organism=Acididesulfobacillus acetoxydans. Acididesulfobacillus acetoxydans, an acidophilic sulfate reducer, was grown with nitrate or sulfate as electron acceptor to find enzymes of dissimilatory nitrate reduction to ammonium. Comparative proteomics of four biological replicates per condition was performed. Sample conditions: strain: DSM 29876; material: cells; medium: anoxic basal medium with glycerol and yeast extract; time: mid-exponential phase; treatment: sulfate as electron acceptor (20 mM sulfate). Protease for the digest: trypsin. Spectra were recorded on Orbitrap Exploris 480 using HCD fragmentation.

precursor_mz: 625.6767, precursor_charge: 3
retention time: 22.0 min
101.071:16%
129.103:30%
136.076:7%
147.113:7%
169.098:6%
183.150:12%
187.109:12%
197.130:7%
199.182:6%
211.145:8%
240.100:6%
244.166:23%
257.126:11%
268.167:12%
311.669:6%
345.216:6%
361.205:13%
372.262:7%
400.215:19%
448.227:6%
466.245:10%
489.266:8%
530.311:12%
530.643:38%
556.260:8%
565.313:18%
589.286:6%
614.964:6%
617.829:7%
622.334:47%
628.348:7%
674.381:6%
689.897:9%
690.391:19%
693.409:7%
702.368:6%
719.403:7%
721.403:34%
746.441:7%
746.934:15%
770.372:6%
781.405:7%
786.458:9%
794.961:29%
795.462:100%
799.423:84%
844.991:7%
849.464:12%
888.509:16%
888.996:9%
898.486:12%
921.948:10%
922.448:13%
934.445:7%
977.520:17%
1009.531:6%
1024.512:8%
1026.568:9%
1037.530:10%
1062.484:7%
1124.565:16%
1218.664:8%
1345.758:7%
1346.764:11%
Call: HGASLVGVQQVPLEDTPK
Match probability: 0.99
Other candidates: none
PTMs: none
Elemental formula: C82H135N23O27
Calculated monoisotopic mass: 1873.9898 Da
Intensity explained: 44%
Cleavages seen: 12 of 17
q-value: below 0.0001
Protein match: UTP--glucose-1-phosphate uridylyltransferase (DEACI_0267, A0A8S0WVJ6)
Residues: 152-169
Organism: Acididesulfobacillus acetoxydans
Measured neutral mass: 1874.008 Da
Order not shown by the fragments: H1-L5, E14-D15
Peaks accounted for:
101.071:16% Imm-Q
129.103:30% y1-H2O
136.076:7% unassigned
147.113:7% y1
169.098:6% unassigned
183.150:12% unassigned
187.109:12% unassigned
197.130:7% unassigned
199.182:6% unassigned
211.145:8% unassigned
240.100:6% unassigned
244.166:23% y2
257.126:11% unassigned
268.167:12% unassigned
311.669:6% b7++
345.216:6% y3
361.205:13% b8++
372.262:7% unassigned
400.215:19% y7++
448.227:6% b5-H2O
466.245:10% b5
489.266:8% b10++
530.311:12% unassigned
530.643:38% unassigned
556.260:8% int(PLEDT)
565.313:18% b6
589.286:6% y5
614.964:6% unassigned
617.829:7% unassigned
622.334:47% b7
628.348:7% unassigned
674.381:6% unassigned
689.897:9% unassigned
690.391:19% unassigned
693.409:7% a8
702.368:6% y6
719.403:7% unassigned
721.403:34% b8
746.441:7% unassigned
746.934:15% unassigned
770.372:6% unassigned
781.405:7% y7-H2O
786.458:9% unassigned
794.961:29% unassigned
795.462:100% unassigned
799.423:84% y7
844.991:7% unassigned
849.464:12% b9
888.509:16% unassigned
888.996:9% unassigned
898.486:12% y8
921.948:10% unassigned
922.448:13% unassigned
934.445:7% unassigned
977.520:17% b10
1009.531:6% y9-NH3
1024.512:8% unassigned
1026.568:9% unassigned
1037.530:10% unassigned
1062.484:7% unassigned
1124.565:16% unassigned
1218.664:8% unassigned
1345.758:7% unassigned
1346.764:11% unassigned